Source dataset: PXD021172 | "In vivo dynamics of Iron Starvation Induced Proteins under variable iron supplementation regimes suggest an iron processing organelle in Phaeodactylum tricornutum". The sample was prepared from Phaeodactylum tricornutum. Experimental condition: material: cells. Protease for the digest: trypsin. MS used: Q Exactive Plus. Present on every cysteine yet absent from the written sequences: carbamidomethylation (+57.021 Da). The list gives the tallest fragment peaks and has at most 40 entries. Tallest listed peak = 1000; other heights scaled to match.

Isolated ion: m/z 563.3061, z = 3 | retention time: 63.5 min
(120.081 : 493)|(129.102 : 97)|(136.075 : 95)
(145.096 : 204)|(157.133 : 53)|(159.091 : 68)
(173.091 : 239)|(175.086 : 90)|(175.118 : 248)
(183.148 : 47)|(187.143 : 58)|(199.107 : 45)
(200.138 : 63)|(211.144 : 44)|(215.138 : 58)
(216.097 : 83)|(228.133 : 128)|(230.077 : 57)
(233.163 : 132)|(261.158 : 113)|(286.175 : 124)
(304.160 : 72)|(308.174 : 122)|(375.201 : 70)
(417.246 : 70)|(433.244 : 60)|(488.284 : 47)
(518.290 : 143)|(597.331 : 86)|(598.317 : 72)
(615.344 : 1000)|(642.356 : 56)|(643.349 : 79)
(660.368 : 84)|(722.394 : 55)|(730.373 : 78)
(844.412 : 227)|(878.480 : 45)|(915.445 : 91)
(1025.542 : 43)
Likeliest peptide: TALFLNLANDPTIER, 0.99
Chemical formula: C75H122N20O24; Mass error: +1.4 ppm; Matched intensity: 86%; Source protein: Vacuolar proton pump subunit B (PHATRDRAFT_24978, B7FQQ8); Location: 242-256; Taxon: Phaeodactylum tricornutum; Stretches of unproven order: T1-A2, L5-N6
Fragment annotation: 615.344 (y5); 120.081 (immonium F); 175.118 (y1); 173.091 (b2); 844.412 (y7); 145.096 (a2); 518.290 (y4); 233.163 (internal LF-CO); 228.133 (internal LN); 286.175 (b3); 308.174 (y5++); 261.158 (internal LF); 915.445 (y8); 597.331 (y5-H2O); 660.368 (b6); 643.349 (b6-NH3); 730.373 (y6); 304.160 (y2); 598.317 (y5-NH3); 375.201 (internal FLN); 417.246 (y3); 200.138 (internal LN-CO); 433.244 (b4); 187.143 (internal TI-CO); 215.138 (internal TI); 230.077 (internal ND); 642.356 (b6-H2O); 488.284 (internal LFLN); 199.107 (internal PT)